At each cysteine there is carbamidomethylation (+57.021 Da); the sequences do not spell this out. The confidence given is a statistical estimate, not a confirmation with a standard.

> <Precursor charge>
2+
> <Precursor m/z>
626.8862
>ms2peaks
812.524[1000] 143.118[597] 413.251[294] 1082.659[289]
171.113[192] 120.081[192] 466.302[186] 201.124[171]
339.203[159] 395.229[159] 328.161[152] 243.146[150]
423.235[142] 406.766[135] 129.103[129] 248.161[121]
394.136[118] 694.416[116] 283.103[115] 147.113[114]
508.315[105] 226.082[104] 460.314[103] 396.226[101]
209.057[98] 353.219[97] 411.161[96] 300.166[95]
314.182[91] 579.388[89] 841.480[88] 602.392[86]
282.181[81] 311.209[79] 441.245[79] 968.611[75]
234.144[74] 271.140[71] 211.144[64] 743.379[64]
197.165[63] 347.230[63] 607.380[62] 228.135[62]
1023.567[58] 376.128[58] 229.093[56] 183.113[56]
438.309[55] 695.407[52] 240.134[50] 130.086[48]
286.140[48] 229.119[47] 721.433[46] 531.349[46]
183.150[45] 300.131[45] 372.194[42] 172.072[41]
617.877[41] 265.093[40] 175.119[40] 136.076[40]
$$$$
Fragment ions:
- y8, 812.52
- a2, 143.12
- a6, 413.25
- y12, 1082.66
- b2, 171.11
- internal PLAAL, 466.30
- internal LS, 201.12
- b6-H2O, 423.24
- y8++, 406.77
- y1-H2O, 129.10
- y1, 147.11
- y4, 460.31
- internal PLAA, 353.22
- internal PLAALL, 579.39
- y6, 602.39
- internal PLA, 282.18
- b6, 441.25
- y10, 968.61
- y2, 234.14
- internal GGGV, 271.14
- internal PL, 211.14
- y3, 347.23
- b3, 228.14
- internal LS-H2O, 183.11
- y1-NH3, 130.09
- y5, 531.35
- internal PL-CO, 183.15
- internal GGG, 172.07
- prec-H2O++, 617.88
Leading candidate: GIGGGVPLAALLSK
Conf.: confident
Alternatives: nothing close
Mods: none
Calculated mass: 1251.7551 Da
Error: +2.2 ppm
Matched intensity: 60%
Bonds covered: 10 of 13
Source protein: Acetylornithine aminotransferase (argD, A0AAW9CTM5)
Protein positions: 249-262
Organism: Burkholderia thailandensis

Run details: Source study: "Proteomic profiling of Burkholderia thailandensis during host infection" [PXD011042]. The study covers Homo sapiens and Burkholderia thailandensis. Click reaction with biotin-alkyne and streptavidin enrichment; short SDS-PAGE lane cut into 10 bands, in-gel trypsin digestion; nanoLC C18 coupled to Q Exactive, data-dependent top-15, label-free spectral counting. The sample: extract: total lysate (input); fraction: gel band 9. Proteins were subjected to digestion with trypsin. Acquired on Q Exactive.